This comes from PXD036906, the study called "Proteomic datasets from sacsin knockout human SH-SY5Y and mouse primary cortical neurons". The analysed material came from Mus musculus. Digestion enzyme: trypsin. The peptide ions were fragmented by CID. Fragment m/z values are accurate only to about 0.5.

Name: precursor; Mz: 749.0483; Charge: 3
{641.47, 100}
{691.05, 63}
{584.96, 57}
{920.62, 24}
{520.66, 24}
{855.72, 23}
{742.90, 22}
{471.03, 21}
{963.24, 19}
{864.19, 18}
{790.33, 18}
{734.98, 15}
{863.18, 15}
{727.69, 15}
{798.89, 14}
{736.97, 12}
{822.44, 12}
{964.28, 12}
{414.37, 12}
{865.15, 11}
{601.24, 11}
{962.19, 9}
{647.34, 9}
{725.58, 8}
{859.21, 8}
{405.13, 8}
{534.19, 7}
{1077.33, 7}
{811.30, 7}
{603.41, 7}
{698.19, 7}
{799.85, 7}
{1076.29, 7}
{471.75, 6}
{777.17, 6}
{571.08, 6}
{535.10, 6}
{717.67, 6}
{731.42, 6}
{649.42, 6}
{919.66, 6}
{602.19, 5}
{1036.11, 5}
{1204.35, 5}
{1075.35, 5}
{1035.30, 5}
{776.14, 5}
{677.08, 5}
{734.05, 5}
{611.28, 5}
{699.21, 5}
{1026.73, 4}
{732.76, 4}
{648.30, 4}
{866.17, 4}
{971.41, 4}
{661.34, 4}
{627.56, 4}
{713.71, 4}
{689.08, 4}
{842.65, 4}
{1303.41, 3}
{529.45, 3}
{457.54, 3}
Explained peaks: y5 (611.28), y7 (811.30), y10^2 (584.96), b2 (529.45), b16^2 (1036.11), y11-18^2 (641.47)
Best hit: (tmt)-WLC(cam)AVSMDELLSTTHPR
Est. probability: 0.98
Modifications: a TMT 6/10/11-plex tag on the N-terminus and carbamidomethylation on C3
Chemical formula: C95[13C]4H158N25[15N]O29S2
Theoretical neutral mass: 2244.1234 Da
Mass error: -0.1 ppm
Intensity explained: 23%
Bond coverage: 5 of 16
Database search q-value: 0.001
From protein: Brefeldin A-inhibited guanine nucleotide-exchange protein 1 (Arfgef1, G3X9K3)
Protein positions: 1143-1159
Organism: Mus musculus
Observed mass: 2244.123 Da